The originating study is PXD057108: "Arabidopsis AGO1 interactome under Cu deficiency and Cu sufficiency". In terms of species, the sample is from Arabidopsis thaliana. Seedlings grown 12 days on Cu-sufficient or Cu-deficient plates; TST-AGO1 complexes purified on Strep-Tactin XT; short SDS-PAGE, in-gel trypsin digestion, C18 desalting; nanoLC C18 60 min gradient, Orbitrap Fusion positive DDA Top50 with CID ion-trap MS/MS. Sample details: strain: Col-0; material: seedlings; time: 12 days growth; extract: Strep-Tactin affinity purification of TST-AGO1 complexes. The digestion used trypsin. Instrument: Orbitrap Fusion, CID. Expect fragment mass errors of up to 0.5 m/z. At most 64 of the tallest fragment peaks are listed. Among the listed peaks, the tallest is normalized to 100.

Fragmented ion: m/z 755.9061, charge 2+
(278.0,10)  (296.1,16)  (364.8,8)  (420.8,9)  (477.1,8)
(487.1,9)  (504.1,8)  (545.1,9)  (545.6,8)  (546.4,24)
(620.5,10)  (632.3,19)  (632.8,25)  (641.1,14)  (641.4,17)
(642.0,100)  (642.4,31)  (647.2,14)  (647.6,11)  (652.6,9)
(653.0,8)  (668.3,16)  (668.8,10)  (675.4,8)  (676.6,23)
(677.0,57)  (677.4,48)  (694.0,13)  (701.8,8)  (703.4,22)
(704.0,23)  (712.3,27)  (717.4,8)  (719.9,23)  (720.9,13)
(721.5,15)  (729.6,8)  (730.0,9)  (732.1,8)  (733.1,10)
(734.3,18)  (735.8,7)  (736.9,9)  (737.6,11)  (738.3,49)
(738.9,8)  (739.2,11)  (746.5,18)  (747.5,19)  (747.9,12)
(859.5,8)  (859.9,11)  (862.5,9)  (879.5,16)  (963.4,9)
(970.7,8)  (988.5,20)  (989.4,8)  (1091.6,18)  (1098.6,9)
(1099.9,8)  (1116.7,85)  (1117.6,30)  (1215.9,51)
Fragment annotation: 296.1 b3 | 364.8 y6-H2O++ | 504.1 y4 | 632.3 y5 | 677.0 y11++ | 729.6 y6-NH3 | 746.5 y6 | 859.5 y7 | 862.5 b8-NH3 | 879.5 b8 | 970.7 y8-H2O | 988.5 y8 | 989.4 y8 M+1 | 1116.7 y9 | 1117.6 y9 M+1 | 1215.9 y10
Top hit: SAHVQELNKELSR (confidence 0.99)
Modifications: none
Theoretical neutral mass: 1509.7900 Da
Precursor mass error: +5.1 ppm
Matched intensity: 32%